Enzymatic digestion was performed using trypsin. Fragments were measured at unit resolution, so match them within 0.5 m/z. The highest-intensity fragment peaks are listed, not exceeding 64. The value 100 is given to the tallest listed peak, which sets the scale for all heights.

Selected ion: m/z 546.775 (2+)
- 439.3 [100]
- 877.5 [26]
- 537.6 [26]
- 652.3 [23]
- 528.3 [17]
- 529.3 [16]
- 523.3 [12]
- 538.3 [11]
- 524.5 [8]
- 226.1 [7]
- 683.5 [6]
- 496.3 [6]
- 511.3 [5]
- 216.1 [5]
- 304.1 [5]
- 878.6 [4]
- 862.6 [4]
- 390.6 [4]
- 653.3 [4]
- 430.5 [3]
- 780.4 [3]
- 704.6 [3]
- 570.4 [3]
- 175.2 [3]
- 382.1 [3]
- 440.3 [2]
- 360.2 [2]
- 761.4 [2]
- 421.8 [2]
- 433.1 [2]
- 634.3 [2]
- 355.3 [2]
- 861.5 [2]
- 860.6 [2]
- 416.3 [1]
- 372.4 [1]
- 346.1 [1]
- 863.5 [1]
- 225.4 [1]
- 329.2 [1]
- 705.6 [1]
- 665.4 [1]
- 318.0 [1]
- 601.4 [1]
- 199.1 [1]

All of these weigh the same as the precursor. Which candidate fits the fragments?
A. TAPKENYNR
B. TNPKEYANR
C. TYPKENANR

TNPKEYANR, candidate B. The b and y ions that match come to 2 for A, 11 for B and 3 for C.

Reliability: very strong, 99%
Labelled peaks: y7 2+ = 439.3 | y7 = 877.5 | precursor-H2O 2+ = 537.6 | y5 = 652.3 | y4 = 523.3 | y8 2+ = 496.3 | b2 = 216.1 | y7 13C = 878.6 | y5 13C = 653.3 | y6 = 780.4 | b5 = 570.4 | y1 = 175.2 | y3 = 360.2 | y5-H2O = 634.3 | b2-NH3 = 199.1